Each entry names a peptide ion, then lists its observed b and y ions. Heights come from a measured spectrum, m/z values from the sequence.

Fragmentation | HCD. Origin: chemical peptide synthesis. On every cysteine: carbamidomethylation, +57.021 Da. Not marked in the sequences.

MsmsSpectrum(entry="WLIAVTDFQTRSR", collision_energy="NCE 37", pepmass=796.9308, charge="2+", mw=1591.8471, ions=[(175.119,29,"y(1)"),(262.151,8,"y(2)"),(300.171,100,"b(2)"),(397.717,55,"y(6)^2+"),(413.255,24,"b(3)"),(418.252,4,"y(3)"),(455.230,6,"y(7)^2+"),(484.292,9,"b(4)"),(505.754,6,"y(8)^2+"),(519.300,4,"y(4)"),(555.289,8,"y(9)^2+"),(583.360,5,"b(5)"),(590.807,13,"y(10)^2+"),(647.358,24,"y(5)"),(703.891,13,"y(12)^2+"),(794.427,28,"y(6)"),(909.454,7,"y(7)"),(1010.501,15,"y(8)"),(1109.570,12,"y(9)"),(1180.607,19,"y(10)"),(1293.691,9,"y(11)")])

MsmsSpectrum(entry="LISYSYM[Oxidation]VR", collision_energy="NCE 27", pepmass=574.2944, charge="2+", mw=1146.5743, ions=[(175.119,2,"y(1)"),(227.175,28,"b(2)"),(314.207,6,"b(3)"),(417.694,2,"y(6)^2+"),(421.223,2,"y(3)"),(461.210,1,"y(7)^2+"),(584.286,6,"y(4)"),(671.318,21,"y(5)"),(834.381,14,"y(6)"),(921.413,100,"y(7)"),(1034.498,4,"y(8)")])

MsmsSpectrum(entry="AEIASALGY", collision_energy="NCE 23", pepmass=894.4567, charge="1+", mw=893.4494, ions=[(201.087,2,"b(2)"),(239.103,2,"y(2)"),(314.171,10,"b(3)"),(352.187,6,"y(3)"),(385.208,15,"b(4)"),(423.224,5,"y(4)"),(472.240,19,"b(5)"),(510.256,17,"y(5)"),(543.277,100,"b(6)"),(581.293,11,"y(6)"),(656.361,87,"b(7)"),(694.377,6,"y(7)"),(713.383,34,"b(8)")])

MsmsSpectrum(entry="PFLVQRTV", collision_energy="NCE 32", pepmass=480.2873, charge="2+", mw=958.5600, ions=[(118.086,1,"y(1)"),(219.134,1,"y(2)"),(245.128,47,"b(2)"),(358.213,15,"b(3)"),(371.224,1,"b(6)^2+"),(375.235,5,"y(3)"),(421.748,1,"b(7)^2+"),(457.281,2,"b(4)"),(503.294,27,"y(4)"),(585.340,1,"b(5)"),(602.362,52,"y(5)"),(715.446,100,"y(6)"),(862.515,62,"y(7)")])

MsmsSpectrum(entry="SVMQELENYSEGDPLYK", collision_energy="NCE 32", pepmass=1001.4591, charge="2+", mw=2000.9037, ions=[(147.113,5,"y(1)"),(187.108,17,"b(2)"),(310.176,23,"y(2)"),(318.148,6,"b(3)"),(423.260,3,"y(3)"),(446.207,5,"b(4)"),(520.313,100,"y(4)"),(575.249,14,"b(5)"),(635.340,5,"y(5)"),(688.333,4,"b(6)"),(692.361,18,"y(6)"),(817.376,3,"b(7)"),(821.404,9,"y(7)"),(908.436,38,"y(8)"),(931.419,1,"b(8)"),(1071.499,17,"y(9)"),(1094.482,4,"b(9)"),(1185.542,27,"y(10)"),(1314.585,25,"y(11)"),(1427.669,14,"y(12)"),(1556.712,5,"y(13)")])

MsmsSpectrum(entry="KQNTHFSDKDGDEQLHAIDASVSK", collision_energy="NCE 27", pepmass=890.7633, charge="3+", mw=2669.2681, ions=[(234.145,100,"y(2)"),(491.282,67,"y(5)"),(649.341,67,"y(12)^2+"),(735.365,67,"y(14)^2+"),(790.430,67,"y(8)"),(815.858,33,"b(14)^2+"),(856.926,33,"y(16)^2+"),(872.400,100,"b(15)^2+"),(927.489,100,"y(9)"),(940.930,67,"b(16)^2+"),(957.956,33,"y(18)^2+"),(958.438,67,"b(8)"),(1090.504,67,"b(19)^2+"),(1201.560,33,"b(10)"),(1219.073,33,"b(22)^2+")])

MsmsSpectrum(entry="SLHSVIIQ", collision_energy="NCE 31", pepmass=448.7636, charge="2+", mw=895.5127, ions=[(147.076,100,"y(1)"),(201.123,4,"b(2)"),(260.160,21,"y(2)"),(338.182,24,"b(3)"),(425.214,31,"b(4)"),(524.283,51,"b(5)"),(637.367,54,"b(6)"),(750.451,5,"b(7)")])

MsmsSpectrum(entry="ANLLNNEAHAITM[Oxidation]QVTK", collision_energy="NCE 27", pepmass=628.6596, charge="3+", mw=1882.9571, ions=[(147.113,3,"y(1)"),(186.087,52,"b(2)"),(248.160,5,"y(2)"),(299.171,26,"b(3)"),(412.255,3,"b(4)"),(475.287,1,"y(4)"),(522.779,4,"y(9)^2+"),(558.298,5,"y(10)^2+"),(622.323,4,"y(5)"),(622.819,4,"y(11)^2+"),(679.840,15,"y(12)^2+"),(723.371,8,"y(6)"),(736.862,100,"y(13)^2+"),(793.404,87,"y(14)^2+"),(836.455,5,"y(7)"),(849.946,46,"y(15)^2+"),(906.967,2,"y(16)^2+"),(907.492,8,"y(8)"),(1044.551,5,"y(9)"),(1115.588,2,"y(10)")])